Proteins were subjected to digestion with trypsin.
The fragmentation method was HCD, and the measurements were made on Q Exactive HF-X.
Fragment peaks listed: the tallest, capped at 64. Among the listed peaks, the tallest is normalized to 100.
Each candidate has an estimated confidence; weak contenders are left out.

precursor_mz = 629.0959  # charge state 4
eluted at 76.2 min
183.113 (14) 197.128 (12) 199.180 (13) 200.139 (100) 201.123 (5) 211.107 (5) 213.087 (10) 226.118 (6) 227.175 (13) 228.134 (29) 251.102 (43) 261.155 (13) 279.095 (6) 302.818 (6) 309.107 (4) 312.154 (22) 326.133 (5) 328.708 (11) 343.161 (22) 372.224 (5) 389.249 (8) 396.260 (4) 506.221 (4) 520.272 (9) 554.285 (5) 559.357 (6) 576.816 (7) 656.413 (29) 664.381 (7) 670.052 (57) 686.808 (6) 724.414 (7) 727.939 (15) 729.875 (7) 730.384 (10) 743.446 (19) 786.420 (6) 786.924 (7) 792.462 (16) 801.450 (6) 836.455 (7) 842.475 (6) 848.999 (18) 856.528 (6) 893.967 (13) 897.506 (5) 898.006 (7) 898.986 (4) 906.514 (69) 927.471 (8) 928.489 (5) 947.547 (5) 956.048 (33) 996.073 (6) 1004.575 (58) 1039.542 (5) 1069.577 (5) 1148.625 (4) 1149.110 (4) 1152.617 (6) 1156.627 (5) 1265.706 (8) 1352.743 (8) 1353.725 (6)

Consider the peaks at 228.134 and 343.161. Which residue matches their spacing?
The peaks are 115.027 apart, matching aspartate (D) with residue mass 115.027.

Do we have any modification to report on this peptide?
No reportable modification.

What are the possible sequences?
- NIDYPVDLEISRELLSPGIKNK (confidence 0.99)

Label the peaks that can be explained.
int(IS-H2O) = 183.113; int(PV) = 197.128; int(LL-CO) = 199.180; a2 = 200.139; int(IS) = 201.123; b2-NH3 = 211.107; int(LL) = 227.175; b2 = 228.134; int(DY-CO) = 251.102; y2 = 261.155; int(DY) = 279.095; int(PVD) = 312.154; b3-NH3 = 326.133; y6²⁺ = 328.708; b3 = 343.161; y7²⁺ = 372.224; y3 = 389.249; int(PGIK) = 396.260; b4 = 506.221; int(PVDLE) = 554.285; y5 = 559.357; y6 = 656.413; y18³⁺ = 670.052; y19³⁺ = 724.414; y13²⁺ = 727.939; y7 = 743.446; y14²⁺ = 792.462; y15²⁺ = 848.999; y8 = 856.528; y16-H2O²⁺ = 897.506; y16-NH3²⁺ = 898.006; y16²⁺ = 906.514; y17-NH3²⁺ = 947.547; y17²⁺ = 956.048; y18-NH3²⁺ = 996.073; y18²⁺ = 1004.575

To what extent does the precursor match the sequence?
theoretical_mz=629.0957; error=+0.3 ppm.